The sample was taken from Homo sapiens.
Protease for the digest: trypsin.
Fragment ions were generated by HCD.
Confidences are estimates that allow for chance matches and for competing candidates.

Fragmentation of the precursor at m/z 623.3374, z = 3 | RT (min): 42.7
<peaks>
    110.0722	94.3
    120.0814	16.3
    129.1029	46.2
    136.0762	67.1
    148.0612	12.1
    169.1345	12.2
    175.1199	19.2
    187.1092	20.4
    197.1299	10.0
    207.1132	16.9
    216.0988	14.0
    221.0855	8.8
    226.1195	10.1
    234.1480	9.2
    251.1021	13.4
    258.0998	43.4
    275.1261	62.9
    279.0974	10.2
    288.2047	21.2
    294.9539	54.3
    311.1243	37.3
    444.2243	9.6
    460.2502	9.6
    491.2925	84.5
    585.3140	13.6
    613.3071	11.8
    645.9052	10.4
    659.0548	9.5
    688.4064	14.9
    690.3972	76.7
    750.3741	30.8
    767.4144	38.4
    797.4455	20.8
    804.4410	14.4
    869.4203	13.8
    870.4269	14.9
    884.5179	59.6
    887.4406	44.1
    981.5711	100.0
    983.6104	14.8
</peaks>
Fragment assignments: y1 (175.1199), y2 (288.2047), y6 (688.4064), y8 (884.5179), y9 (981.5711), y9^2+ (491.2925), y14^2+ (797.4455), b2 (275.1261), b6 (750.3741), b7 (887.4406), b7^2+ (444.2243), b7-H2O (869.4203), PV-CO internal (169.1345), VS internal (187.1092), PV internal (197.1299), immonium H (110.0722), immonium F (120.0814), b7-H2O M+1 (870.4269)
Rank 1: HHTINFHPPVSAEIIR (0.90)
Formula: C85H130N26O22
Monoisotopic mass: 1866.9853 Da
Explained intensity: 55%
Protein match: Juxtaposed with another zinc finger protein 1 (JAZF1, Q86VZ6)
Taxon: Homo sapiens
Order not fixed by the main ion series: T3-F6, P9-V10, S11-I14